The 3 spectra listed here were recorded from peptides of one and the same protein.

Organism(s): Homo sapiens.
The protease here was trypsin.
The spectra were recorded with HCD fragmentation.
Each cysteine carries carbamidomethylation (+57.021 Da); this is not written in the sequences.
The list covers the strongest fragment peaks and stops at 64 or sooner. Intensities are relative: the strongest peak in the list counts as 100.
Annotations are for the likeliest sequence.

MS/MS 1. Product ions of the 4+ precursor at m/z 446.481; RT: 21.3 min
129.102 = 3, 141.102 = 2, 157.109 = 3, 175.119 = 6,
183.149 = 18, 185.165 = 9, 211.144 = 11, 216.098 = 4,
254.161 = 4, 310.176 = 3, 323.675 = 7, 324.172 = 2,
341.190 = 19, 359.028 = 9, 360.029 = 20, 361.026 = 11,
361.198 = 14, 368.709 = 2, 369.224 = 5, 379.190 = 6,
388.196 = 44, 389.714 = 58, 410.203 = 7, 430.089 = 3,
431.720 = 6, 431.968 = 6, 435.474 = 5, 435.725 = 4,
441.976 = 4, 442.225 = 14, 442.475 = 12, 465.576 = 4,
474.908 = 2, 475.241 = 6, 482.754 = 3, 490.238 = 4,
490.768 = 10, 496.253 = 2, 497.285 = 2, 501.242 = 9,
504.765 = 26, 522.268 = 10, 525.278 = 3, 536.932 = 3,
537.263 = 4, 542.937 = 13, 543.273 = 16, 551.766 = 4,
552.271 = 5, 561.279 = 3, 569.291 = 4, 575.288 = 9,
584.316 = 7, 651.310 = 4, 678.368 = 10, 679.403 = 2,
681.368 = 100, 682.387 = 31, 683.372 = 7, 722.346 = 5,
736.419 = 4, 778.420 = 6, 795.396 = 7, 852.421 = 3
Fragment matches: 175.12 y1+ +R; 361.20 y2+ +W; 490.24 y3+ +E; 323.68 y4++ +R; 388.20 y5++ +E; 501.24 y7++ +PE; 551.77 y8++ +T; 542.94 y13+++; 254.16 b2+ +RP; 341.19 b3+ +S; 525.28 b5+ +PS; 504.77 b9++; 569.29 b10++ +E; 474.91 b12+++ +RE; 536.93 b13+++ +W; 157.11 y1-H2O+; 379.19 y5-H2O++; 496.25 b9-NH3++; 497.29 a5+; 441.98 parent-H2O++++; 442.23 parent-NH3++++; 442.48 parent-NH3++++ 13C; 537.26 b13+++ 13C; 543.27 y13+++ 13C; 552.27 y8++ 13C
Assignment: RPSPSRTPEEREWR (99%)

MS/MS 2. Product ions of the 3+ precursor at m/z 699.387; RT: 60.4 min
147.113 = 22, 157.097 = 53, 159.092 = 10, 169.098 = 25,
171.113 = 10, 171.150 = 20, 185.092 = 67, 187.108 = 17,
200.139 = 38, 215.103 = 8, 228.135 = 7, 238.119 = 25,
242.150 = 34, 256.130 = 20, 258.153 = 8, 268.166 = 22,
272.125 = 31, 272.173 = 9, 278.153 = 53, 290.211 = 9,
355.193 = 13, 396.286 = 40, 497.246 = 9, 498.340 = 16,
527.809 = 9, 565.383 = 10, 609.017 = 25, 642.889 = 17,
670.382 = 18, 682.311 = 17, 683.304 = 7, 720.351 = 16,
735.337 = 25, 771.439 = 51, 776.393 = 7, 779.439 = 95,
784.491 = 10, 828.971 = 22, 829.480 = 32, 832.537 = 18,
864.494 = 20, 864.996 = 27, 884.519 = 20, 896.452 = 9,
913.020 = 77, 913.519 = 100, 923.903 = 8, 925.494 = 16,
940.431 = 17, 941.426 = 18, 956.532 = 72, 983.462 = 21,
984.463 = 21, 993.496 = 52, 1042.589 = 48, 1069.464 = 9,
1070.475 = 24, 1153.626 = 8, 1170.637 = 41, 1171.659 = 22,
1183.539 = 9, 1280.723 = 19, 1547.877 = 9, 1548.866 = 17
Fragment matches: 147.11 y1+ +K; 278.15 y2+ +M; 682.31 y6+; 993.50 y9+ +PTL; 497.25 y9++; 779.44 y14++; 828.97 y15++ +V; 864.49 y16++ +A; 913.02 y17++ +P; 609.02 y17+++; 956.53 y18++ +S; 185.09 b2+ +SP; 272.13 b3+ +S; 157.10 a2+; 238.12 int(SPA-H2O); 256.13 int(SPA); 268.17 int(PAV); 565.38 int(PLRVV); 829.48 y15++ 13C; 865.00 y16++ 13C; 913.52 y17++ 13C
Assignment: SPSPAVPLRVVPTLSTTDMK (99%)

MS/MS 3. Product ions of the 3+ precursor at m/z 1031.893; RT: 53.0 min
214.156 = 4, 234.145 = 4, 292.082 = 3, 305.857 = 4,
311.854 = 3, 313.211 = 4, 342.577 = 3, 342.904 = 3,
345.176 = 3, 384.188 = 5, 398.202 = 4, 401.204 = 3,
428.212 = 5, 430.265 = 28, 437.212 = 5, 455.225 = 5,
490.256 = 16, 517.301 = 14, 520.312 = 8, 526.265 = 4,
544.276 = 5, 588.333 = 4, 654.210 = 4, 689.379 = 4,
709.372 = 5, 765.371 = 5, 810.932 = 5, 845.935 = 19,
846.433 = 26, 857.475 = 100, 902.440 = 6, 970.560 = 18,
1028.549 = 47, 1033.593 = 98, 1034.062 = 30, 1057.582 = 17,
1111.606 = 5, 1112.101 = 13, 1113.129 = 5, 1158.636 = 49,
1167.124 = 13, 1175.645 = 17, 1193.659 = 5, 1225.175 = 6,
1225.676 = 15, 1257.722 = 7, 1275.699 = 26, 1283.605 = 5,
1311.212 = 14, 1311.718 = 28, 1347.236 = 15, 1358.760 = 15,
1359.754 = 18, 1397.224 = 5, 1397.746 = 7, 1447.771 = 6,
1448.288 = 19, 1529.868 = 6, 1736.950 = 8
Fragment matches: 234.15 y2+ +SK; 430.27 y4+ +PV; 517.30 y5+ +S; 588.33 y6+ +A; 689.38 y7+ +T; 857.48 y9+ +PA; 970.56 y10+ +L; 1057.58 y11+ +S; 1158.64 y12+ +T; 1257.72 y13+ +V; 1358.76 y14+ +T; 1111.61 y23++; 1175.65 y24++ +Q; 1225.18 y25++ +V; 1275.70 y26++ +T; 1311.21 y27++ +A; 1447.77 y30++ +TTA; 544.28 b6+; 1028.55 b10+; 1167.12 y24-NH3++; 384.19 b4-H2O+; 455.23 b5-H2O+; 526.27 b6-H2O+; 345.18 int(TTAA); 428.21 int(PATAS); 437.21 int(PGPGQ); 1112.10 y23++ 13C; 1225.68 y25++ 13C; 1311.72 y27++ 13C; 1359.75 y14+ 13C
Assignment: AQTTAATVQRPGPGQTGLTVTSLPATASPVSK (99%)

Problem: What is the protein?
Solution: Nuclear factor related to kappa-B-binding protein (NFRKB, Q6P4R8).

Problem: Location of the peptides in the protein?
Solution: RPSPSRTPEEREWR (174-187), SPSPAVPLRVVPTLSTTDMK (226-245), AQTTAATVQRPGPGQTGLTVTSLPATASPVSK (860-891).

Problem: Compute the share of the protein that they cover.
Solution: Sequence coverage is 5% (66 of 1299 residues).